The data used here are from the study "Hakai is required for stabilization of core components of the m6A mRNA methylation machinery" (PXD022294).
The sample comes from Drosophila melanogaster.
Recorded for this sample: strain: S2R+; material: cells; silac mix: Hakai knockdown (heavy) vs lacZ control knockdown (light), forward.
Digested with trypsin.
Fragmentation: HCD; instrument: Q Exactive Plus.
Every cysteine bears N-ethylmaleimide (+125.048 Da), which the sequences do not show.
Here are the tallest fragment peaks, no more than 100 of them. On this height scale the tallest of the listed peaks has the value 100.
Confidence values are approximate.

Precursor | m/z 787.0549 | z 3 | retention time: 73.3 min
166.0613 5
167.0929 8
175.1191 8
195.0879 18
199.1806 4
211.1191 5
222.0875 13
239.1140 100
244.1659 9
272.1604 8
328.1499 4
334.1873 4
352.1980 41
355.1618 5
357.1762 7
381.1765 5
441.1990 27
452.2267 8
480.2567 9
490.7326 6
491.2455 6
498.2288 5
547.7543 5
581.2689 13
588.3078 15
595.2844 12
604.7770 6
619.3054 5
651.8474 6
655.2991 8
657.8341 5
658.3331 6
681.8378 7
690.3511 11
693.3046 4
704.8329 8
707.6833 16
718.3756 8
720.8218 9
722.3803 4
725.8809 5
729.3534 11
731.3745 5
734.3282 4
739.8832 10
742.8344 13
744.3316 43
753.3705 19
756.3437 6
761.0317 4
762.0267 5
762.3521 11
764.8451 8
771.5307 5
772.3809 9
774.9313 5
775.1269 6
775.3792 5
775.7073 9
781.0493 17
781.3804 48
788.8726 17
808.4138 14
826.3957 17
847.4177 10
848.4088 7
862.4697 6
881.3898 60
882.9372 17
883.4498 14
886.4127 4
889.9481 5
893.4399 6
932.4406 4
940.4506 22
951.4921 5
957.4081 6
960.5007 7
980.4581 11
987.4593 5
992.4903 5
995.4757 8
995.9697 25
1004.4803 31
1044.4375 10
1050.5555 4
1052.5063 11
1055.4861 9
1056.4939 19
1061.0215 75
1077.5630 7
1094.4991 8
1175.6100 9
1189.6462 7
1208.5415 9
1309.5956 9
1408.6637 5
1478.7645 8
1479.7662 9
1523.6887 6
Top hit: THLQDLKDVTNNVHYENYR (prob. 0.99)
PTMs: none; Chemical formula: C102H155N31O34; Error: +3.2 ppm; Intensity explained: 67%; Bond coverage: 17 of 18; Source protein: Protein peanut (pnut, P40797); Measured neutral mass: 2358.143 Da; Order not fixed by the main ion series: N17-Y18
Explained peaks:
175.1191 y1+
211.1191 a2+
239.1140 b2+
334.1873 b3-H2O+
352.1980 b3+
357.1762 int LQD
441.1990 y6++
452.2267 y3+
480.2567 b4+
490.7326 y7++
547.7543 y8++
581.2689 y4+
595.2844 b5+
604.7770 y9++
655.2991 y10++
681.8378 b12-NH3++
690.3511 b12++
704.8329 y11++
707.6833 y17+++
731.3745 b13-NH3++
739.8832 b13++
744.3316 y5+
753.3705 y18+++
762.3521 y12++
781.0493 prec-H2O+++
781.3804 prec-NH3+++
808.4138 b14++
826.3957 y13++
881.3898 y6+
882.9372 y14++
889.9481 b15++
940.4506 y15++
951.4921 b8+
980.4581 y7+
995.4757 y16-H2O++
995.9697 y16-NH3++
1004.4803 y16++
1050.5555 b9+
1052.5063 y17-NH3++
1061.0215 y17++
1094.4991 y8+
1208.5415 y9+
1309.5956 y10+
1408.6637 y11+
1478.7645 b13+
1479.7662 b13+ isotope
1523.6887 y12+